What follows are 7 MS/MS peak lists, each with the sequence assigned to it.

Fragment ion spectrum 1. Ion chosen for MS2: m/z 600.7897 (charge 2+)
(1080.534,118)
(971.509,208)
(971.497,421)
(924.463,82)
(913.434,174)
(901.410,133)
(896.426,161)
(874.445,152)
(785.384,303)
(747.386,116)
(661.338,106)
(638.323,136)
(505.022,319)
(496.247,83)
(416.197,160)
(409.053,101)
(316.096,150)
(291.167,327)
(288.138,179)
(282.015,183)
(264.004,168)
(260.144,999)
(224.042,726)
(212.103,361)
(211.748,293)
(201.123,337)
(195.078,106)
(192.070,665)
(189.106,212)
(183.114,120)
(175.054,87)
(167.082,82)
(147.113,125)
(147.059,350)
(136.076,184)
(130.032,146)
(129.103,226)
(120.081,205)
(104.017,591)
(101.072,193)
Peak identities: 101.072: Q immonium | 120.081: F immonium | 129.103: y1-H2O | 147.059: a1 | 147.113: y1 | 260.144: a2 | 288.138: b2 | 291.167: y3 | 416.197: b3 | 785.384: y7
Call: C[+71.0371]LQFAFESGK (0.90)
Organism: Bacillus subtilis | Observed mass: 1199.565 Da

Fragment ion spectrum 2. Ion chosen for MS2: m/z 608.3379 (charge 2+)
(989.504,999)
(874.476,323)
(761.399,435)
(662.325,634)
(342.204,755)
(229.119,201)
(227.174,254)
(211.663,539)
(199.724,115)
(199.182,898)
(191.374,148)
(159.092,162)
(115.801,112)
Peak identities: 199.182: a2 | 227.174: b2 | 229.119: int LD | 342.204: b3 | 662.325: y6 | 761.399: y7 | 874.476: y8 | 989.504: y9
Call: ILDLVQNASSR (0.90)
Monoisotopic mass: 1214.6619 Da | Mass error: -0.5 ppm | Intensity explained: 81% | Bonds covered: 4 of 10 | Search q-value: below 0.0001 | Organism: Bacillus subtilis | Observed mass: 1214.661 Da

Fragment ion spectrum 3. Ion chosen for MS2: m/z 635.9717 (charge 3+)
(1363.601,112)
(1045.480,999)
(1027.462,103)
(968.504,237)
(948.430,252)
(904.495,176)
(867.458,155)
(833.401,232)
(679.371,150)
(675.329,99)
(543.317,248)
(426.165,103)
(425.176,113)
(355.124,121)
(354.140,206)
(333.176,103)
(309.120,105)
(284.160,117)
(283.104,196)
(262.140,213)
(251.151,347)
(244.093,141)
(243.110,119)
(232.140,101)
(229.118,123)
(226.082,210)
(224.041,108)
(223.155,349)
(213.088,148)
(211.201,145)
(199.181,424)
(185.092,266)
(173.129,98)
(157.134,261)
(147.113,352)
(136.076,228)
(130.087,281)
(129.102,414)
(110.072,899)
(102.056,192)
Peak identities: 102.056: E immonium | 110.072: H immonium | 129.102: y1-H2O | 130.087: y1-NH3 | 147.113: y1 | 223.155: a2 | 251.151: b2 | 262.140: y2 | 333.176: y3 | 425.176: int THGE | 543.317: y5 | 1363.601: b12
Call: HLMVVTHGEDEDPLADK (0.90)
Monoisotopic mass: 1904.8938 Da | Mass error: -0.3 ppm | Intensity explained: 39% | Bonds covered: 5 of 16 | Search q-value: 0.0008 | Organism: Bacillus subtilis | Observed mass: 1904.893 Da

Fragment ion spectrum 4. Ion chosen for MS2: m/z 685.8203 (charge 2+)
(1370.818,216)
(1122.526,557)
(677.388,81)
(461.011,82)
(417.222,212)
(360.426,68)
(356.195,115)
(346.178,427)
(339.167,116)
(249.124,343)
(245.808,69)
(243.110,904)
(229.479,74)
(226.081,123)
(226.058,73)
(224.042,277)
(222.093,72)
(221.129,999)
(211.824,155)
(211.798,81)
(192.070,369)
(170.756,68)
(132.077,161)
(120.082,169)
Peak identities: 120.082: F immonium | 221.129: a2 | 243.110: int AGN | 249.124: b2 | 346.178: y3 | 356.195: int LAGN | 417.222: y4 | 1122.526: y10
Call: TFTDNDFLAGNR (0.90)
Monoisotopic mass: 1369.6262 Da | Mass error: -0.1 ppm | Intensity explained: 64% | Bonds covered: 3 of 11 | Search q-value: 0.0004 | Organism: Bacillus subtilis | Observed mass: 1369.626 Da

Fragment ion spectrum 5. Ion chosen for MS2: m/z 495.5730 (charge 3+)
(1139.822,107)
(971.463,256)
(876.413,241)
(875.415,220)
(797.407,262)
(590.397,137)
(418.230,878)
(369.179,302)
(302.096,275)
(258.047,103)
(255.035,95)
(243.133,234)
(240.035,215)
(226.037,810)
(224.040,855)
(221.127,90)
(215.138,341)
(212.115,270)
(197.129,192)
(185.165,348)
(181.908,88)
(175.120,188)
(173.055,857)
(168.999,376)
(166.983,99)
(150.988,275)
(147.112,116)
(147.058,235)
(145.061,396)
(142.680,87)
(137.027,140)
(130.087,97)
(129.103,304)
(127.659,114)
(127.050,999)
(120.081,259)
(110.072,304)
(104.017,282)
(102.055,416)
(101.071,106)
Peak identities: 102.055: E immonium | 110.072: H immonium | 129.103: y1-H2O | 130.087: y1-NH3 | 145.061: a2 | 147.112: y1 | 173.055: b2 | 302.096: b3 | 418.230: y4 | 797.407: y7 | 971.463: y8
Call: GDELVC[+71.0371]ELHPSSK (0.90)
Organism: Bacillus subtilis | Observed mass: 1483.697 Da

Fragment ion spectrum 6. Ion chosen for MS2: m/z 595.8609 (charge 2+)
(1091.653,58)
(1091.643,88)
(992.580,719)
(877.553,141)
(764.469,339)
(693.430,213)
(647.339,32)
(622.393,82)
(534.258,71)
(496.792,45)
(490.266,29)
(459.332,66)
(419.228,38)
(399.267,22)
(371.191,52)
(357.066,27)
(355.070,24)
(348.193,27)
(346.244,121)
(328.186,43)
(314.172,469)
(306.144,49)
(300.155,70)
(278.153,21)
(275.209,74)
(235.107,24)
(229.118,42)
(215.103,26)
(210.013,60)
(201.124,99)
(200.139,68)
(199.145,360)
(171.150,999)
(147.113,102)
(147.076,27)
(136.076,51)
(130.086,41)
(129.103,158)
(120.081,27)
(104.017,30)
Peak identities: 129.103: y1-H2O | 130.086: y1-NH3 | 136.076: Y immonium | 147.113: y1 | 171.150: a2 | 199.145: b2 | 200.139: int AK | 201.124: int DL-CO | 215.103: int VD | 229.118: int DL | 235.107: int AY | 275.209: y2 | 300.155: int DLA | 306.144: int AAY | 314.172: b3 | 328.186: int VDL | 346.244: y3 | 348.193: int AYI | 371.191: int DLAA | 419.228: int LAAY | 459.332: y4 | 496.792: y9++ | 622.393: y5 | 693.430: y6 | 764.469: y7 | 877.553: y8 | 992.580: y9 | 1091.643: y10
Call: VVDLAAYIAKK (0.99)
Monoisotopic mass: 1189.7071 Da | Mass error: +0.2 ppm | Intensity explained: 91% | Bonds covered: 10 of 10 | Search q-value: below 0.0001 | Organism: Bacillus subtilis | Observed mass: 1189.707 Da

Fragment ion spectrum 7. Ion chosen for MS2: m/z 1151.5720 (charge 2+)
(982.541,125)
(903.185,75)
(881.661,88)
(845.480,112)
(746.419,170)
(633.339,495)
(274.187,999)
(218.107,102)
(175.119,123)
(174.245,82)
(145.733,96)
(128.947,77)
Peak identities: 175.119: y1 | 274.187: y2 | 633.339: y5 | 746.419: y6 | 845.480: y7 | 982.541: y8
Call: YDLQTEVLNEDHVLPFDVR (0.90)
Monoisotopic mass: 2301.1277 Da | Mass error: +0.7 ppm | Intensity explained: 80% | Bonds covered: 6 of 18 | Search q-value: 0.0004 | Organism: Bacillus subtilis | Observed mass: 2301.129 Da

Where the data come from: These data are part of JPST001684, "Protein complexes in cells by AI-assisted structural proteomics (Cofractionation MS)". Sample from Bacillus subtilis subsp. subtilis str. 168. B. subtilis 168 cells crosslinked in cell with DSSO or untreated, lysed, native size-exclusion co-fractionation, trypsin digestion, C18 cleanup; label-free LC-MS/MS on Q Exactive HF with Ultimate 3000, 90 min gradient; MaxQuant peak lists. For digestion, trypsin was used.